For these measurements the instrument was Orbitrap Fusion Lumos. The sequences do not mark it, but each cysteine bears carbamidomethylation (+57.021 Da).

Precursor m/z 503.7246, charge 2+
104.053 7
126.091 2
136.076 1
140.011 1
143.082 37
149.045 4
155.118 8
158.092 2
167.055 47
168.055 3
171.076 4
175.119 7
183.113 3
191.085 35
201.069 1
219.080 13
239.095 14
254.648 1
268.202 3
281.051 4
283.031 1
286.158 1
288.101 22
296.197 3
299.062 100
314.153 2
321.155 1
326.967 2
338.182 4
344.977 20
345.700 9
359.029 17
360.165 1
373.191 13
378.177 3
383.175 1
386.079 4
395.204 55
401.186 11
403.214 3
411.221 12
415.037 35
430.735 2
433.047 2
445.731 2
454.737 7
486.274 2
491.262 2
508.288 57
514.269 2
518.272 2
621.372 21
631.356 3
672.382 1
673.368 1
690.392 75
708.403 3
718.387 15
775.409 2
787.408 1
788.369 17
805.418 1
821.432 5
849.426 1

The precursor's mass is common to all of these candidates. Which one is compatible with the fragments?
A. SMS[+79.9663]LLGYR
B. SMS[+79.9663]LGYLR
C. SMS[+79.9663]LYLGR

A fits best.

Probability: 99%
Explained peaks: {"y6-H3PO4": 690.392, "y4": 508.288, "y3": 395.204, "a2": 191.085, "b3-H3PO4": 288.101, "y5": 621.372, "y6": 788.369, "b2": 219.080, "y7-H3PO4(2+)": 411.221, "b4-H3PO4": 401.186, "y6-H3PO4(2+)": 345.700, "y1": 175.119, "immonium M": 104.053, "precursor-H3PO4(2+)": 454.737, "y7-H3PO4": 821.432, "b3": 386.079, "y2": 338.182, "y3-NH3": 378.177, "b5-H3PO4": 514.269, "y1-NH3": 158.092, "y4-NH3": 491.262, "y4(2+)": 254.648, "b2-H2O": 201.069, "y2-NH3": 321.155, "immonium Y": 136.076}